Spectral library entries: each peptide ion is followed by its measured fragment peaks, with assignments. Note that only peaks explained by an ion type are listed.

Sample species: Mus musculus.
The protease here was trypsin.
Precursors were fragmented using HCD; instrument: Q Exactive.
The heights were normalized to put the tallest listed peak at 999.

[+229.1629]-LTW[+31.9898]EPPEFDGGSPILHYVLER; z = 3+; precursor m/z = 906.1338
102.056	75	Imm-E
110.072	308	Imm-H
120.081	430	Imm-F
145.061	41	GS internal
158.092	51	y1-NH3
173.056	42	DG internal
175.119	364	y1
183.149	313	PI-CO internal
195.113	169	PP internal
199.108	68	EP-CO internal
211.144	180	PI internal
227.103	224	EP internal
230.077	38	DGG internal
230.170	285	cleaved tag
243.134	46	LE internal
251.151	113	LH internal
263.138	38	YV internal
273.135	83	HY-CO internal
301.130	139	HY internal
304.162	62	y2
315.260	111	a1
320.125	45	TW[+31.9898] internal
324.156	207	EPP internal
343.254	215	b1
400.221	60	y3-NH3
408.722	96	y6++
414.214	77	LHY internal
417.246	127	y3
426.292	38	b2-H2O
444.302	223	b2
465.265	51	y7++
489.199	80	PEFD internal
513.282	55	LHYV internal
516.315	203	y4
570.333	65	y9++
586.252	152	PPEFD internal
624.352	53	PILHY internal
634.376	139	a3
662.371	452	b3
679.378	441	y5
723.420	39	PILHYV internal
763.419	369	a4
791.414	999	b4
816.436	351	y6
888.467	149	b5
929.521	235	y7
1042.604	52	y8
1086.569	42	a7
1114.562	131	b7
1139.657	231	y9
1340.733	84	y12
1341.735	87	y12 isotope
Assignment confidence: very likely

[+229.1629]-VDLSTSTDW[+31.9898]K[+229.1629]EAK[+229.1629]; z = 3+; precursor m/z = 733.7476
230.170	999	cleaved tag
301.244	166	a1
329.239	163	b1
376.276	145	y1
444.266	430	b2
447.313	160	y2
467.312	34	y4++
557.351	58	b3
567.832	171	y5-NH3++
625.344	110	y6-NH3++
625.847	121	y6-NH3++ isotope
644.382	52	b4
821.940	23	y10++
822.440	28	y10++ isotope
878.478	41	y11++
878.983	63	y11++ isotope
935.994	25	y12++
936.495	45	y12++ isotope
1048.538	88	b8
Assignment confidence: very likely

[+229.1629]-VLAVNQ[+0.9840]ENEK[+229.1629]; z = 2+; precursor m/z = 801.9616
230.171	999	cleaved tag
301.244	245	a1
329.239	384	b1
376.276	212	y1
414.329	41	a2
442.323	254	b2
485.367	25	a3
487.308	19	y2-H2O
505.320	82	y2
513.361	298	b3
584.436	21	a4
602.334	17	y3-NH3
612.429	79	b4
619.363	96	y3
726.473	49	b5
730.393	17	y4-H2O
748.404	53	y4
793.447	24	precursor-NH3++
855.514	29	b6
877.449	41	y5
984.557	36	b7
991.490	92	y6
1090.562	46	y7
1161.597	32	y8
1257.656	17	y9-NH3
1274.681	60	y9
Assignment confidence: near certain